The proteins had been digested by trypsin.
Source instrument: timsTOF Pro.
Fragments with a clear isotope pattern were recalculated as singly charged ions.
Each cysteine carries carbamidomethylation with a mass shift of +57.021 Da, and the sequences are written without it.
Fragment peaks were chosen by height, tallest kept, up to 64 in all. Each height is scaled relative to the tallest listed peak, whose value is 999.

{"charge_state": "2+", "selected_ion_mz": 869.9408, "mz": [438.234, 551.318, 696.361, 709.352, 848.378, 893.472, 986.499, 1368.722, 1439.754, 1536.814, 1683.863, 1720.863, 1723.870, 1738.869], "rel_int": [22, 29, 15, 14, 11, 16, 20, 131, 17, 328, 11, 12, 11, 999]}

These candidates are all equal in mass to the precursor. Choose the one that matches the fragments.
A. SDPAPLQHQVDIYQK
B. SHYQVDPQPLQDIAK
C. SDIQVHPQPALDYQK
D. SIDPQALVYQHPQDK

SDPAPLQHQVDIYQK, option A. Matched b and y ions by option: 7 for A, 0 for B, 2 for C and 0 for D.

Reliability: confident, 99%
Identified fragments:
y3: 438.234
y4: 551.318
b7: 709.352
y7: 893.472
y11: 1368.722
y12: 1439.754
y13: 1536.814
precursor: 1738.869